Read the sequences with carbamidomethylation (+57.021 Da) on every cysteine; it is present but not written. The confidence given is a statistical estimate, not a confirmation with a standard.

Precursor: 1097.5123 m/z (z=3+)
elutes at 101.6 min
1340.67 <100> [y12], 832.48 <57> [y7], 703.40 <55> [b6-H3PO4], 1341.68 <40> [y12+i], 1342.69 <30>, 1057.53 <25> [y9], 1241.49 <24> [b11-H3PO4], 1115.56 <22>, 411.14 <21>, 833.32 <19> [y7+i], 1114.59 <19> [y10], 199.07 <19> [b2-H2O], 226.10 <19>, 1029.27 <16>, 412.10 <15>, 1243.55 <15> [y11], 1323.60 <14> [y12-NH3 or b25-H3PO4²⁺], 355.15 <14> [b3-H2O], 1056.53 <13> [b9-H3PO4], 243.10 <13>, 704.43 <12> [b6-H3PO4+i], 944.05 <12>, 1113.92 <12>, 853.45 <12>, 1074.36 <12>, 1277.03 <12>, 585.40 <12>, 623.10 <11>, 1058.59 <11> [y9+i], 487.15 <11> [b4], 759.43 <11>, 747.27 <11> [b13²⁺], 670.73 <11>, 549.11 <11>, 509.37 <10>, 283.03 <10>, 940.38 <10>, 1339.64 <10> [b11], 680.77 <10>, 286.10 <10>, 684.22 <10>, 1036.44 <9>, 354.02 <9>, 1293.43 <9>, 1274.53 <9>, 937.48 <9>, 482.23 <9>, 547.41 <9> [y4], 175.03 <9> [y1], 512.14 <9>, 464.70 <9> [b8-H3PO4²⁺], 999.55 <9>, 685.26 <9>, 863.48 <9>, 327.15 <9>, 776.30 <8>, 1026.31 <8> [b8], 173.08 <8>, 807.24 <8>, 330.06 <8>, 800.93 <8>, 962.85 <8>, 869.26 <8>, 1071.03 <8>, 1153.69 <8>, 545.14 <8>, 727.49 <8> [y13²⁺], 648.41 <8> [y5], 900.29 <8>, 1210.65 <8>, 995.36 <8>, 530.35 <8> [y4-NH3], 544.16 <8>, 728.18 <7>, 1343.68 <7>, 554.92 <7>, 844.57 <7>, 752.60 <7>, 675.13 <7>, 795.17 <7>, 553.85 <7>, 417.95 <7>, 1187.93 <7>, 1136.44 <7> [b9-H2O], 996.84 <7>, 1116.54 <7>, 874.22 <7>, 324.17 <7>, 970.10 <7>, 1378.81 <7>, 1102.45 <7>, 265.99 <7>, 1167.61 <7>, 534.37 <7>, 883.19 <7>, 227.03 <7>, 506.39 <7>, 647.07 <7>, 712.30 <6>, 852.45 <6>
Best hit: TDRNFS[Phospho]PQQGQGPQESLPEGPQPSTMIQR (confidence 80%); alternatively T[Phospho]DRNFSPQQGQGPQESLPEGPQPSTMIQR (confidence 15%)
From protein: Transcriptional activator HAP5 (HAP5, Q02516) | Protein positions: 2-30 | Organism: Saccharomyces cerevisiae | Observed mass: 3289.515 Da

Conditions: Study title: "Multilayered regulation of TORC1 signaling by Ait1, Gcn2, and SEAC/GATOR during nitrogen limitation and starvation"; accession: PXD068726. Sample source (organism): Saccharomyces cerevisiae. Digested with trypsin. MS used: Orbitrap Fusion Lumos. Expect fragment mass errors of up to 0.5 m/z.